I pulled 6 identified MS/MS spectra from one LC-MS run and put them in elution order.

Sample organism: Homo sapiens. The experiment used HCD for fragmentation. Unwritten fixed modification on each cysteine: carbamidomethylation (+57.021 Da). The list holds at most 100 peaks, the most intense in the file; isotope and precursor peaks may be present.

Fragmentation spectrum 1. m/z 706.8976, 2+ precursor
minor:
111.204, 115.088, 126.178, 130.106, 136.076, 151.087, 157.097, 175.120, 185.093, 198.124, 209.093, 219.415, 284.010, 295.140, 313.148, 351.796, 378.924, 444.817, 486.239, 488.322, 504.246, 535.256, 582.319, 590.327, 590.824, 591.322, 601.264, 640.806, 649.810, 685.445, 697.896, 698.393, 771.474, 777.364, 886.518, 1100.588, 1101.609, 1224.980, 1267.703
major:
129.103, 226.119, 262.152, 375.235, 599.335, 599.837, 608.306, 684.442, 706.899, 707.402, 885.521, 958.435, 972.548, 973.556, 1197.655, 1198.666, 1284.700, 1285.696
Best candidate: KSPQSNSPVLLSR
P(correct): 99%
Next best: -
Molecular formula: C60H105N19O20
Monoisotopic mass: 1411.7783 Da
From protein: Abasic site processing protein HMCES (HMCES, Q96FZ2)
Organism: Homo sapiens
Order not shown by the fragments: P3-Q4, P8-V9
What each peak is: 157.097 (int SP-CO) | 175.120 (y1) | 185.093 (int SP) | 198.124 (b2-H2O) | 226.119 (int PQ) | 262.152 (y2) | 313.148 (b6-NH3²⁺) | 375.235 (y3) | 488.322 (y4) | 590.327 (y11-H2O²⁺) | 590.824 (y11-NH3²⁺) | 591.322 (y11-NH3²⁺ 13C) | 599.335 (y11²⁺) | 599.837 (y11²⁺ 13C) | 684.442 (y6) | 685.445 (y6 13C) | 697.896 (precursor-H2O²⁺) | 698.393 (precursor-NH3²⁺) | 706.899 (precursor²⁺) | 707.402 (precursor²⁺ 13C) | 771.474 (y7) | 885.521 (y8) | 886.518 (y8 13C) | 972.548 (y9) | 973.556 (y9 13C) | 1197.655 (y11) | 1198.666 (y11 13C) | 1284.700 (y12) | 1285.696 (y12 13C)

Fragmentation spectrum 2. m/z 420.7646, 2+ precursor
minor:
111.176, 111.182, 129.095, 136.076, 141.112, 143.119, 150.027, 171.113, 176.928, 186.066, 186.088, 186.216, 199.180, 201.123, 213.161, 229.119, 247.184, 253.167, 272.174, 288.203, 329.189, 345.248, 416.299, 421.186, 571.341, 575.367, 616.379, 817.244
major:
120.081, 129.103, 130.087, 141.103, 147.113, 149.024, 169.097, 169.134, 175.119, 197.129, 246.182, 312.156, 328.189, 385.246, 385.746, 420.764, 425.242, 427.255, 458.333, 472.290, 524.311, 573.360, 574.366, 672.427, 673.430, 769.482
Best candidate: APVDLVVK
P(correct): 99%
Next best: -
Molecular formula: C39H69N9O11
Monoisotopic mass: 839.5117 Da
From protein: Abasic site processing protein HMCES (HMCES, Q96FZ2)
Organism: Homo sapiens
Order not shown by the fragments: none
What each peak is: 129.103 (y1-H2O) | 130.087 (y1-NH3) | 141.103 (a2) | 147.113 (y1) | 169.097 (b2) | 169.134 (int PV-CO) | 197.129 (int PV) | 201.123 (int DL-CO) | 213.161 (int LV) | 229.119 (int DL) | 246.182 (y2) | 247.184 (y2 13C) | 312.156 (int PVD) | 328.189 (int VDL) | 329.189 (int VDL 13C) | 345.248 (y3) | 385.246 (y7²⁺) | 385.746 (y7²⁺ 13C) | 420.764 (precursor²⁺) | 425.242 (int PVDL) | 427.255 (int VDLV) | 458.333 (y4) | 524.311 (int PVDLV) | 573.360 (y5) | 574.366 (y5 13C) | 575.367 (y5 13C2) | 672.427 (y6) | 673.430 (y6 13C) | 769.482 (y7)

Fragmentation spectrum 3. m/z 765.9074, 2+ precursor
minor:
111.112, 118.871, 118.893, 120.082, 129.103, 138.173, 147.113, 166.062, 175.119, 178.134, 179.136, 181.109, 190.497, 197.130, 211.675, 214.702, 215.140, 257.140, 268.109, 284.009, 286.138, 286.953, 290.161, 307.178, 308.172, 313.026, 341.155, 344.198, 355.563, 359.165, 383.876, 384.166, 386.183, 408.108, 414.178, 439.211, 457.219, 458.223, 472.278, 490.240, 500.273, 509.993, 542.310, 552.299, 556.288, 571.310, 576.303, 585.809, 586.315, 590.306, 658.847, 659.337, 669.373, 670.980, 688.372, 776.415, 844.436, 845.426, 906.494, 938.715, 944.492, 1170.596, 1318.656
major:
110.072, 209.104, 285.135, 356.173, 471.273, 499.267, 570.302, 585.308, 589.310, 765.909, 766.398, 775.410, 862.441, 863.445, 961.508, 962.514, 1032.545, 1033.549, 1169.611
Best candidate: ITFHAVSSVVNNSR
P(correct): 99%
Next best: -
Molecular formula: C66H107N21O21
Monoisotopic mass: 1529.7950 Da
From protein: Abasic site processing protein HMCES (HMCES, Q96FZ2)
Organism: Homo sapiens
Order not shown by the fragments: I1-T2, N11-S13
What each peak is: 110.072 (imm. H) | 120.082 (imm. F) | 175.119 (y1) | 181.109 (int HA-CO) | 197.130 (b2-H2O) | 209.104 (int HA) | 215.140 (b2) | 257.140 (int FH-CO) | 285.135 (int FH) | 286.138 (int FH 13C) | 308.172 (int HAV) | 344.198 (b3-H2O) | 356.173 (int FHA) | 359.165 (y3-NH3) | 386.183 (int TFH) | 457.219 (int TFHA) | 458.223 (int TFHA 13C) | 471.273 (a4) | 472.278 (a4 13C) | 490.240 (y4) | 499.267 (b4) | 500.273 (b4 13C) | 542.310 (a5) | 552.299 (b5-H2O) | 570.302 (b5) | 571.310 (b5 13C) | 576.303 (y11-H2O²⁺) | 585.308 (y11²⁺) | 585.809 (y11²⁺ 13C) | 586.315 (y11²⁺ 13C2) | 589.310 (y5) | 658.847 (y12²⁺) | 669.373 (b6) | 688.372 (y6) | 765.909 (precursor²⁺) | 775.410 (y7) | 776.415 (y7 13C) | 844.436 (y8-H2O) | 845.426 (y8-NH3) | 862.441 (y8) | 863.445 (y8 13C) | 944.492 (y9-NH3) | 961.508 (y9) | 962.514 (y9 13C) | 1032.545 (y10) | 1033.549 (y10 13C) | 1169.611 (y11)

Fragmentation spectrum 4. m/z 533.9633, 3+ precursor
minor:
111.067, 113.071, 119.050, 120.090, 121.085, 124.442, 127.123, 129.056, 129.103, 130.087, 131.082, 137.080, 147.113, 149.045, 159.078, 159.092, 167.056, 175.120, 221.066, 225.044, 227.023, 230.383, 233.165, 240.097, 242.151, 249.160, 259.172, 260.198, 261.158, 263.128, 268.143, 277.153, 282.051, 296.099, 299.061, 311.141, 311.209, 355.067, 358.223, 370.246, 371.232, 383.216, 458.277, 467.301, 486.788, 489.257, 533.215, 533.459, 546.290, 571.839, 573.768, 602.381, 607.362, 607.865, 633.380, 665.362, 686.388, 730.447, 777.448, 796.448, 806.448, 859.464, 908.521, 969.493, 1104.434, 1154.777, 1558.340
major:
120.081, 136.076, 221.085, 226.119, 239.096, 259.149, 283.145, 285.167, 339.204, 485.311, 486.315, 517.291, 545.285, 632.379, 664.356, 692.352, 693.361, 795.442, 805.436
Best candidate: RQPYFIYFPQIK
P(correct): 99%
Next best: -
Molecular formula: C80H114N18O17
Monoisotopic mass: 1598.8609 Da
From protein: Abasic site processing protein HMCES (HMCES, Q96FZ2)
Organism: Homo sapiens
Order not shown by the fragments: R1-Q2, P3-Y4, P9-Q10
What each peak is: 120.081 (imm. F) | 121.085 (imm. F 13C) | 129.103 (y1-H2O) | 130.087 (y1-NH3) | 136.076 (imm. Y) | 137.080 (imm. Y 13C) | 147.113 (y1) | 226.119 (int QP) | 233.165 (int FI-CO) | 242.151 (int QI) | 249.160 (int IY-CO) | 260.198 (y2) | 261.158 (int FI) | 268.143 (b2-NH3) | 277.153 (int IY) | 283.145 (int YF-CO) | 285.167 (b2) | 311.141 (int YF) | 339.204 (int PQI) | 370.246 (y3-H2O) | 371.232 (y3-NH3) | 467.301 (y4-H2O) | 485.311 (y4) | 486.315 (y4 13C) | 517.291 (a4) | 545.285 (b4) | 546.290 (b4 13C) | 632.379 (y5) | 633.380 (y5 13C) | 664.356 (a5) | 665.362 (a5 13C) | 692.352 (b5) | 693.361 (b5 13C) | 777.448 (a6) | 795.442 (y6) | 796.448 (y6 13C) | 805.436 (b6) | 908.521 (y7)

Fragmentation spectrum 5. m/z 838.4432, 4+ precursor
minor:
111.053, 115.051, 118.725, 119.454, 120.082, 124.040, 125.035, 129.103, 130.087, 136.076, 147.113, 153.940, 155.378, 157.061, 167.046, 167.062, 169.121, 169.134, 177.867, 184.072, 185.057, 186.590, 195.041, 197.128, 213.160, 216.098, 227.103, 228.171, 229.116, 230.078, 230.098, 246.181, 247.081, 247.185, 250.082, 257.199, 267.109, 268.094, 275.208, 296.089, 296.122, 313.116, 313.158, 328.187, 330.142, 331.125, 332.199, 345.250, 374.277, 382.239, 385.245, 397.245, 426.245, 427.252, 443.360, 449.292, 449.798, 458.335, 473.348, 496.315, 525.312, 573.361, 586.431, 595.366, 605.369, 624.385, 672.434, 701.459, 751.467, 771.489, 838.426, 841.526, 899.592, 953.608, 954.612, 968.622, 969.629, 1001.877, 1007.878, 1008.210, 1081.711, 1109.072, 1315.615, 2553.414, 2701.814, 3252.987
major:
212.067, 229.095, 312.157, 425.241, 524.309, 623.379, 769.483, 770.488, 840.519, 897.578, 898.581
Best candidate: [+42.0106]-ITFHAVSSVVNNSRNNTPECLAPVDLVVKK
P(correct): 90%
Next best: -
Molecular formula: C146H240N42O46S
Monoisotopic mass: 3349.7453 Da
From protein: Abasic site processing protein HMCES (HMCES, Q96FZ2)
Organism: Homo sapiens
Order not shown by the fragments: I1-C20, P23-V24
What each peak is: 120.082 (imm. F) | 129.103 (y1-H2O) | 130.087 (y1-NH3) | 147.113 (y1) | 257.199 (y2-H2O) | 275.208 (y2) | 312.157 (int PVD) | 313.158 (int PVD 13C) | 328.187 (int VDL) | 330.142 (int NNT) | 374.277 (y3) | 425.241 (int PVDL) | 426.245 (int PVDL 13C) | 449.292 (y8²⁺) | 449.798 (y8²⁺ 13C) | 473.348 (y4) | 524.309 (int PVDLV) | 525.312 (int PVDLV 13C) | 586.431 (y5) | 623.379 (int PVDLVV) | 624.385 (int PVDLVV 13C) | 701.459 (y6) | 897.578 (y8) | 898.581 (y8 13C) | 899.592 (y8 13C2) | 968.622 (y9) | 969.629 (y9 13C) | 1081.711 (y10)

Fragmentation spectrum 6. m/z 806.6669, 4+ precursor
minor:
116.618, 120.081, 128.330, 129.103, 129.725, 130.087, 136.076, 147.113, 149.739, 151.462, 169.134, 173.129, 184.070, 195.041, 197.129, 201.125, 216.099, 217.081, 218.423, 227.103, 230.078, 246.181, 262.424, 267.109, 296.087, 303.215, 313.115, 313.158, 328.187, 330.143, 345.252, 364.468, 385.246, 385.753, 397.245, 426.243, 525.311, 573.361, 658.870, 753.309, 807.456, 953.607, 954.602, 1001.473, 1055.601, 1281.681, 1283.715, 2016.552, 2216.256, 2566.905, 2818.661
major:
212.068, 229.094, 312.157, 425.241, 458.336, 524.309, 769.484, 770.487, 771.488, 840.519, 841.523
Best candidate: [+43.0058]-ITFHAVSSVVNNSRNNTPECLAPVDLVVK
P(correct): 90%
Next best: -
Molecular formula: C139H227N41O45S
Monoisotopic mass: 3222.6455 Da
From protein: Abasic site processing protein HMCES (HMCES, Q96FZ2)
Organism: Homo sapiens
Order not shown by the fragments: I1-C20, P23-V24
What each peak is: 120.081 (imm. F) | 129.103 (a1) | 130.087 (y1-NH3) | 147.113 (y1) | 169.134 (int PV-CO) | 173.129 (y3²⁺) | 197.129 (int PV) | 216.099 (int NT) | 227.103 (int PE) | 229.094 (int NN) | 246.181 (y2) | 312.157 (int PVD) | 313.158 (int PVD 13C) | 328.187 (int VDL) | 330.143 (int NNT) | 345.252 (y3) | 385.246 (y7²⁺) | 425.241 (int PVDL) | 426.243 (int PVDL 13C) | 458.336 (y4) | 524.309 (int PVDLV) | 525.311 (int PVDLV 13C) | 573.361 (y5) | 769.484 (y7) | 770.487 (y7 13C) | 771.488 (y7 13C2) | 840.519 (y8) | 841.523 (y8 13C) | 953.607 (y9)